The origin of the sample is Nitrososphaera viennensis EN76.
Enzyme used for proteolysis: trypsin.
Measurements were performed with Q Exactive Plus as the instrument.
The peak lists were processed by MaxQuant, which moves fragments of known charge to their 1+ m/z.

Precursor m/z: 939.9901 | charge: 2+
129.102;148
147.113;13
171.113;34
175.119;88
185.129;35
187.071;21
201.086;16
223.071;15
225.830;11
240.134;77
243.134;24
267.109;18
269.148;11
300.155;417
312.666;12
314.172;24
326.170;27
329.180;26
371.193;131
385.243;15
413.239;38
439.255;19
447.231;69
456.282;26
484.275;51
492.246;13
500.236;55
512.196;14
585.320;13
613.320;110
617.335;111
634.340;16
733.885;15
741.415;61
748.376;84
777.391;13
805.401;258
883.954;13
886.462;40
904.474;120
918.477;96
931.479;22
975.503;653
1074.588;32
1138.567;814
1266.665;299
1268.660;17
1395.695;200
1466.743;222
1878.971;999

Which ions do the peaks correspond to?
175.119 [y1], 447.231 [y4], 617.335 [y6], 748.376 [y7], 805.401 [y8], 918.477 [y9], 975.503 [y10], 1138.567 [y11], 1266.665 [y12], 1395.695 [y13], 1466.743 [y14], 171.113 [b2], 300.155 [b3], 413.239 [b4], 484.275 [b5], 613.320 [b6], 741.415 [b7], 904.474 [b8], 1074.588 [b10], 886.462 [b8-H2O], 385.243 [a4], 456.282 [a5], 585.320 [a6], 931.479 [precursor-NH3 2+], 1878.971 [precursor], 185.129 [internal-LA], 187.071 [internal-GE], 201.086 [internal-AE], 243.134 [internal-EL], 314.172 [internal-ELA], 329.180 [internal-AEK], 371.193 [internal-GELA], 492.246 [internal-AEKY]

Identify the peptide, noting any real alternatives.
LGELAEKYGLGMGLGSQR (confidence 99%)

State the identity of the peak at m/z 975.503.
The annotation at m/z 975.503 is y10, which stands for the last 10 residues (GLGMGLGSQR), charge 1+.

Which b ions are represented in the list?
b2, b3, b4, b5, b6, b7, b8 and b10.

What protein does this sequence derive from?
Isopentenyl-diphosphate delta-isomerase (fni, A0A060HHI3), residues 90 to 107.